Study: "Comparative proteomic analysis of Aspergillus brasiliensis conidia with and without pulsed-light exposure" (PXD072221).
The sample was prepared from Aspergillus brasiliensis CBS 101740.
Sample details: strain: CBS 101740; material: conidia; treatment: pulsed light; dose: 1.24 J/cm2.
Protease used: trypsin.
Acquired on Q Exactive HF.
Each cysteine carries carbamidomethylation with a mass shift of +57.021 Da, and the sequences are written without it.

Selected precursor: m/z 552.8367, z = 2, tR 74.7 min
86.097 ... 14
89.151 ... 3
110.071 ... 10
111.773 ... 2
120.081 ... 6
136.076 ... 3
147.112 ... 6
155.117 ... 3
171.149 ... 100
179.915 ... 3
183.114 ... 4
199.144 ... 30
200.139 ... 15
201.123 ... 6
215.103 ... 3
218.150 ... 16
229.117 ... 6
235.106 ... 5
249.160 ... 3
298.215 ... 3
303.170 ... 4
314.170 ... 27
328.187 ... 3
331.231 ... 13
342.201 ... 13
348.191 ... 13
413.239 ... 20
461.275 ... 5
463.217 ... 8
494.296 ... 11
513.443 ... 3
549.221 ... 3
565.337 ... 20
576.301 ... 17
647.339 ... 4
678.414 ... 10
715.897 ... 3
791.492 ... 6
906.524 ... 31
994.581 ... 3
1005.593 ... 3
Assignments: 147.11 = y1 | 218.15 = y2 | 331.23 = y3 | 494.30 = y4 | 565.34 = y5 | 678.41 = y6 | 791.49 = y7 | 906.52 = y8 | 1005.59 = y9 | 199.14 = b2 | 314.17 = b3 | 200.14 = y2-H2O | 201.12 = y2-NH3 | 171.15 = a2 | 215.10 = internal-VD | 229.12 = internal-DL | 235.11 = internal-AY | 328.19 = internal-VDL | 342.20 = internal-DLI | 348.19 = internal-IAY | 413.24 = internal-DLIA | 461.28 = internal-LIAY | 86.10 = L/I immonium | 136.08 = Y immonium
Proposed peptide: VVDLIAYIAK
ID confidence: high
PTMs: none; Elemental formula: C53H89N11O14; Calculated monoisotopic mass: 1103.6590 Da; Bonds covered: 9 of 9; Species: Aspergillus brasiliensis; Observed mass: 1103.659 Da